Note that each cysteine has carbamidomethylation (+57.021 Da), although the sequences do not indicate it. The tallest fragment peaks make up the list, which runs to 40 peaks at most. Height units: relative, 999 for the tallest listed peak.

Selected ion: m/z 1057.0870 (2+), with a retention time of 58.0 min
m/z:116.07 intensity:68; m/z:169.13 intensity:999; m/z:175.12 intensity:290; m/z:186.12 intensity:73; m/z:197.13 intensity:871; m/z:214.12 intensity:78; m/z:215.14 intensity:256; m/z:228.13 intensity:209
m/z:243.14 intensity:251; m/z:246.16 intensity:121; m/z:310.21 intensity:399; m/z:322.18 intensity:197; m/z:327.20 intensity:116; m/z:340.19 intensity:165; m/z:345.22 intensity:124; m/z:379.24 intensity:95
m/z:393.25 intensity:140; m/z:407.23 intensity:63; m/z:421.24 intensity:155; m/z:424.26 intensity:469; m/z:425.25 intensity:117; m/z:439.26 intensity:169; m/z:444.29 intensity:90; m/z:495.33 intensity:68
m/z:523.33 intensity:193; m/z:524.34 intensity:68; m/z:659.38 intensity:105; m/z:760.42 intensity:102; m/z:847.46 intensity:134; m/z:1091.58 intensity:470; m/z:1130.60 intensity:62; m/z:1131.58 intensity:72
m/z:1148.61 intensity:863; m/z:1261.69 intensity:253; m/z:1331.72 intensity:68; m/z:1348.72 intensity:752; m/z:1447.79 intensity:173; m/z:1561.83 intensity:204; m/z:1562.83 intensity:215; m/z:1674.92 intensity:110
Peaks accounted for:
* 169.13 = internal PV-CO
* 197.13 = internal PV
* 1148.61 = y11+
* 1348.72 = y13+
* 1091.58 = y10+
* 424.26 = internal PVLN
* 310.21 = internal LPV
* 175.12 = y1+
* 215.14 = a2+
* 1261.69 = y12+
* 243.14 = b2+
* 1562.83 = y15+ isotope
* 228.13 = internal LN
* 1561.83 = y15+
* 322.18 = b3-H2O+
* 523.33 = internal PVLNV
* 1447.79 = y14+
* 439.26 = b4+
* 340.19 = b3+
* 421.24 = b4-H2O+
* 847.46 = y8+
* 345.22 = y3+
* 246.16 = y2+
* 327.20 = internal VLN
* 1674.92 = y16+
* 659.38 = y6+
* 760.42 = y7+
* 444.29 = y4+
* 214.12 = internal NV
* 186.12 = internal NV-CO
* 1131.58 = y11-NH3+
* 1130.60 = y11-H2O+
Sequences that fit:
  ELPVLNVSLGPFSTSQVVAR [secure]
Modified residues: none
Chemical formula: C95H157N25O29
Calculated mass: 2112.1579 Da
Precursor error: +0.7 ppm
Backbone bonds with an ion: 16 of 19
Observed mass: 2112.159 Da

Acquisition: Sample conditions: run type: standard. The spectra were recorded with HCD fragmentation. The peptides are synthetic standards.